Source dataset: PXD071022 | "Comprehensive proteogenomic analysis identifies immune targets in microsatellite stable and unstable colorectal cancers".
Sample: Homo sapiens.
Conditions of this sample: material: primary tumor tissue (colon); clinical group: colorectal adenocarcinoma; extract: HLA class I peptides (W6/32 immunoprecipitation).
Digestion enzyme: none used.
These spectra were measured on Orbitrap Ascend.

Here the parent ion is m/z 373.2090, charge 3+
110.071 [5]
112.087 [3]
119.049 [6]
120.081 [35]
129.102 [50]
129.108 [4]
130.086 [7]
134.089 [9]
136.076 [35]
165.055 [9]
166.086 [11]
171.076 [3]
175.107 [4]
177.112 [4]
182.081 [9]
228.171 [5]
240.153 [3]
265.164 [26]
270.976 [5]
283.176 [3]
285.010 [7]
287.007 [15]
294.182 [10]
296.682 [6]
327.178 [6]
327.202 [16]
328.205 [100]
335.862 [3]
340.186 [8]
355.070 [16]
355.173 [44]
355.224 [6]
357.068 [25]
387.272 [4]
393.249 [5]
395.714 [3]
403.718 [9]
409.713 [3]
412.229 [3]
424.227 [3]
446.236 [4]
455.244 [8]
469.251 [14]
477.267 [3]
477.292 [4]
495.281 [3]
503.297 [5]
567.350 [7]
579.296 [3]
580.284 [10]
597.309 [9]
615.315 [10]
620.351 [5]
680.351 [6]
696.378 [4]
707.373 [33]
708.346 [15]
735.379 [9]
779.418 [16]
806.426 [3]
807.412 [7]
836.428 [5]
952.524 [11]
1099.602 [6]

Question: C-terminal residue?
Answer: It is phenylalanine (F).

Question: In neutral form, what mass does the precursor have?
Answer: 1116.605 Da, where the mass equals 3 times (m/z − 1.00728).

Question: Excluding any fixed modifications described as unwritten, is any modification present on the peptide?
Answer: Nope.

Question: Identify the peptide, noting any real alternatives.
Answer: QSRPQQVKF
How sure: 99%

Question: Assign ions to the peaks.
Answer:
m/z 355.173: b3-NH3
m/z 120.081: imm. F
m/z 708.346: b6-NH3
m/z 469.251: b4
m/z 952.524: b8
m/z 166.086: y1
m/z 580.284: b5-NH3
m/z 294.182: y2
m/z 597.309: b5
m/z 403.718: b7-H2O²⁺
m/z 807.412: b7-NH3
m/z 503.297: y4-H2O
m/z 393.249: y3
m/z 806.426: b7-H2O
m/z 579.296: b5-H2O
m/z 495.281: y8²⁺
m/z 112.087: imm. R-NH3

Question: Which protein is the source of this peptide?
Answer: Prickle-like protein 1 (PRICKLE1, Q96MT3), residues 625 to 633.

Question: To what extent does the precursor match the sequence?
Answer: Error +1.1 ppm vs. calculated m/z 373.2086.